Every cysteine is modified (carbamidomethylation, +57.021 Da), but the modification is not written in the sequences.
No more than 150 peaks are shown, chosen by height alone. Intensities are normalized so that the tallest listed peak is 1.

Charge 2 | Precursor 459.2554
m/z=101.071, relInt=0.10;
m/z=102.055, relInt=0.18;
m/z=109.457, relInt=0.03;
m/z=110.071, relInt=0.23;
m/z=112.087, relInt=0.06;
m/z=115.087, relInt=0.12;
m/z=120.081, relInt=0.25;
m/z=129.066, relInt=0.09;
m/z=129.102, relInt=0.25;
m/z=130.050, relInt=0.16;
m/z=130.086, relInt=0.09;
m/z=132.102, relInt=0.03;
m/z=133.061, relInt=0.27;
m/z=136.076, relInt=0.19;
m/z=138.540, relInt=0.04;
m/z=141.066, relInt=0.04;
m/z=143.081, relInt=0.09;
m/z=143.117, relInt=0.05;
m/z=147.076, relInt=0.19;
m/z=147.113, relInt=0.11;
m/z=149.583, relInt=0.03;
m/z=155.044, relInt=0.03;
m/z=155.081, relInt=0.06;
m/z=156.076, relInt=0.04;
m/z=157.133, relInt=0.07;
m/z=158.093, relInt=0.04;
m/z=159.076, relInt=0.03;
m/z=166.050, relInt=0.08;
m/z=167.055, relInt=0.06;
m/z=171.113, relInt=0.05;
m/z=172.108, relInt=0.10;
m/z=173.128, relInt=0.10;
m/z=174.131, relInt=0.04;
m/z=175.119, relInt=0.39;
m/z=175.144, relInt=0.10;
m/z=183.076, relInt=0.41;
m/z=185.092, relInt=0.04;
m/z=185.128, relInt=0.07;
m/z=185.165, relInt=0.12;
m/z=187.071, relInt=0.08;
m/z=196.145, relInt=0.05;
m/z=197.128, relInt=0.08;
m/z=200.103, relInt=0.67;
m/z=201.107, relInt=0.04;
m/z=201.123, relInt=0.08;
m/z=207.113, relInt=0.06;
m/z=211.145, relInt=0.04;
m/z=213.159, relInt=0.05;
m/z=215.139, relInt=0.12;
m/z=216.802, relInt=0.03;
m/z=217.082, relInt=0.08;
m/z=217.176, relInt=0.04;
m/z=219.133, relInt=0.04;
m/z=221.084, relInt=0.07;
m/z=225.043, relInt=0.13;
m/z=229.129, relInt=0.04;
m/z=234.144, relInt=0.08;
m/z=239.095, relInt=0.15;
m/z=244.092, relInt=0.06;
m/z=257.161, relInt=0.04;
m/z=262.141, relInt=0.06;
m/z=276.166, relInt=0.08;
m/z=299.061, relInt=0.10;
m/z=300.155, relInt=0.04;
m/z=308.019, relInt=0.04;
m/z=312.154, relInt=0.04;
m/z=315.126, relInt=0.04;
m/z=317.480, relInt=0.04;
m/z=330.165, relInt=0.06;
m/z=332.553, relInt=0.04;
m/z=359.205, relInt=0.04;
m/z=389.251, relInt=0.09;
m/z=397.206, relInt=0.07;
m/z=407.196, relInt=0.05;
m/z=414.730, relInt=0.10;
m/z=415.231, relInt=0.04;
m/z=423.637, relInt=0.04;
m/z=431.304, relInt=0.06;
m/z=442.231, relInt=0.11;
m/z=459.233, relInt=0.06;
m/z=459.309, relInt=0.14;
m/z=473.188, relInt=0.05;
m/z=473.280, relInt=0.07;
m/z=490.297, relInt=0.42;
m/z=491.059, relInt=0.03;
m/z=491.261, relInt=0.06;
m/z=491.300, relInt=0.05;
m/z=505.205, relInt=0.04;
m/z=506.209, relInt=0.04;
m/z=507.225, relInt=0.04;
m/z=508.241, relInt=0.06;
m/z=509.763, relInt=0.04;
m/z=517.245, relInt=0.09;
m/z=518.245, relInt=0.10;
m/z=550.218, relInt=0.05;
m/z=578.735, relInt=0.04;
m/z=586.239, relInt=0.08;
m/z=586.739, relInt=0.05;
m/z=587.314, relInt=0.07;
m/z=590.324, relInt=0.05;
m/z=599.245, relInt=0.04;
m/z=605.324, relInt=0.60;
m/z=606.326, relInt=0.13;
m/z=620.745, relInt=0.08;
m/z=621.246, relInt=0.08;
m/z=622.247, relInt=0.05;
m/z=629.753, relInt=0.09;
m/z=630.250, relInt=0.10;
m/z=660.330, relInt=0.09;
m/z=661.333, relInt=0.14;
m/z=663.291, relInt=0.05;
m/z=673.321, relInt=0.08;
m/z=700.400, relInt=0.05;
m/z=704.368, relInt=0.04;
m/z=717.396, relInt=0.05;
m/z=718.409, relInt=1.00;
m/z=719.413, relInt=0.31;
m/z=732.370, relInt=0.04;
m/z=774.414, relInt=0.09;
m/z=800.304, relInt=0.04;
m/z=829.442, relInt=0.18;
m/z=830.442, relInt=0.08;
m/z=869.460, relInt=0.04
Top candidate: AQIDTLTR
Confidence: 99%
Competing matches: none close
Theoretical neutral mass: 916.4978 Da
Precursor mass error: -1.7 ppm
Explained intensity: 40%
Bonds covered: 6 of 7
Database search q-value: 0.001
Annotated peaks: Q immonium = 101.07, R-NH3 immonium = 112.09, y1-NH3+ = 158.09, a2+ = 172.11, y1+ = 175.12, b2-NH3+ = 183.08, b2+ = 200.10, b2+ iso1 = 201.11, y2+ = 276.17, int. IDT-H2O = 312.15, int. IDT = 330.17, y3+ = 389.25, y7-H2O++ = 414.73, y7-H2O++ iso1 = 415.23, y4+ = 490.30, y4+ iso1 = 491.30, y5-H2O+ = 587.31, y5+ = 605.32, y5+ iso1 = 606.33, y6-H2O+ = 700.40, y6+ = 718.41, y6+ iso1 = 719.41, y7-NH3+ = 829.44, y7-NH3+ iso1 = 830.44

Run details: Proteins were proteolysed with trypsin. The mass spectrometer was Q Exactive HF-X.